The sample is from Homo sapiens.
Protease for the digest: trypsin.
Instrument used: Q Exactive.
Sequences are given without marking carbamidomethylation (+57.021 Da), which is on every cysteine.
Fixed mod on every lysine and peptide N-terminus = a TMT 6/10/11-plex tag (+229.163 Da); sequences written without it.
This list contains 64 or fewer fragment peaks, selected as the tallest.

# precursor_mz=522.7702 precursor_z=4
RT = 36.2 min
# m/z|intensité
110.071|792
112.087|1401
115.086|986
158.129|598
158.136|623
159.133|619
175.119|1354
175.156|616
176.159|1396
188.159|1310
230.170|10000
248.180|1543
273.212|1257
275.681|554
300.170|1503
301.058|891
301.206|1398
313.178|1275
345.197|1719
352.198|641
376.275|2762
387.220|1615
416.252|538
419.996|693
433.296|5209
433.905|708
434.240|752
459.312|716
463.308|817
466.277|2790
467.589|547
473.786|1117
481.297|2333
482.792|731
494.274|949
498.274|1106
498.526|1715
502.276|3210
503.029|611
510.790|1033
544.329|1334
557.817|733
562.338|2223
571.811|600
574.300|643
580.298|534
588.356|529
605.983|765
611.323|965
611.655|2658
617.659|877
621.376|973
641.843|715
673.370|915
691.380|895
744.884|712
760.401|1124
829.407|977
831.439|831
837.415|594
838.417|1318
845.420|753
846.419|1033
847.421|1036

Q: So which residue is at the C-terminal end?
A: Lysine (K).

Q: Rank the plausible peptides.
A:
- DKEGDRAS(ph)EEGK, 0.99

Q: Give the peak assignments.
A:
- imm. R-NH3, 112.087
- tag ion, 230.170
- b1, 345.197
- y1, 376.275
- b6 3+, 387.220
- b3 2+, 416.252
- y2, 433.296
- y7-H3PO4 2+, 494.274
- prec-H3PO4 4+, 498.274
- prec-H3PO4 4+ isotope, 498.526
- b5 2+, 502.276
- y3-H2O, 544.329
- y3, 562.338
- b6-NH3 2+, 571.811
- y9-H3PO4 2+, 580.298
- y4-H2O, 673.370
- y4, 691.380
- y5-H3PO4, 760.401
- y6-H3PO4, 831.439

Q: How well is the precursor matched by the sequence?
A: Calculation gives m/z 522.7699, hence an error of +0.6 ppm.

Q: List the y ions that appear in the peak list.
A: y1, y2, y3 and y4.

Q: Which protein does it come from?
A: E3 ubiquitin-protein ligase HUWE1 (HUWE1, Q7Z6Z7), residues 2045 to 2056.